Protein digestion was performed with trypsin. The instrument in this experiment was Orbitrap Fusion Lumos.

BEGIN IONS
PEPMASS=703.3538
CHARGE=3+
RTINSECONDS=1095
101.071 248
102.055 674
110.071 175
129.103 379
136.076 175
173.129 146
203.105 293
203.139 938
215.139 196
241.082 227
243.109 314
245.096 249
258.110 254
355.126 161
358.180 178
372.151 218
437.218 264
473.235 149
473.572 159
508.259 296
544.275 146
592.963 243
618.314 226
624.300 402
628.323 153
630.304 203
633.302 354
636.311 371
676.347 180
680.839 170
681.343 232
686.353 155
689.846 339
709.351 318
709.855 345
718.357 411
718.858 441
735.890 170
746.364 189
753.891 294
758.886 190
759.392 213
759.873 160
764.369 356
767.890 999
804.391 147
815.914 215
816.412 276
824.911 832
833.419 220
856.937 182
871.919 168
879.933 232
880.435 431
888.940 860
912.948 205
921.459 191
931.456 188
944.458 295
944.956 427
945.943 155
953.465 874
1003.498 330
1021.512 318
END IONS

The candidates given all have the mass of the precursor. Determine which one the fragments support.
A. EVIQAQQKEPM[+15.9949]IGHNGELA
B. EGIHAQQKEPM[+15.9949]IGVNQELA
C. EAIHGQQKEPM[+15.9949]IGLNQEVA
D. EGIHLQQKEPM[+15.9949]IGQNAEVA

EGIHAQQKEPM[+15.9949]IGVNQELA (B).

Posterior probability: 99%
Peak identities: [(203.139, "y(2)"), (437.218, "b(4)"), (508.259, "b(5)"), (636.311, "b(6)"), (764.369, "b(7)"), (1021.512, "b(9)"), (633.302, "b(11) 2+"), (689.846, "b(12) 2+"), (718.357, "b(13) 2+"), (767.890, "b(14) 2+"), (824.911, "b(15) 2+"), (888.940, "b(16) 2+"), (953.465, "b(17) 2+"), (746.364, "b(7)-H2O"), (1003.498, "b(9)-H2O"), (624.300, "b(11)-H2O 2+"), (680.839, "b(12)-H2O 2+"), (709.351, "b(13)-H2O 2+"), (758.886, "b(14)-H2O 2+"), (815.914, "b(15)-H2O 2+"), (879.933, "b(16)-H2O 2+"), (880.435, "b(16)-NH3 2+"), (944.458, "b(17)-H2O 2+"), (944.956, "b(17)-NH3 2+"), (102.055, "a(1)"), (243.109, "internal NQ"), (245.096, "internal PM[+15.9949]"), (258.110, "internal QE"), (358.180, "internal PM[+15.9949]I"), (372.151, "internal NQE"), (101.071, "imm Q"), (110.071, "imm H"), (681.343, "b(12)-H2O 2+ M+1"), (709.855, "b(13)-H2O 2+ M+1"), (718.858, "b(13) 2+ M+1"), (759.392, "b(14)-H2O 2+ M+1"), (816.412, "b(15)-H2O 2+ M+1")]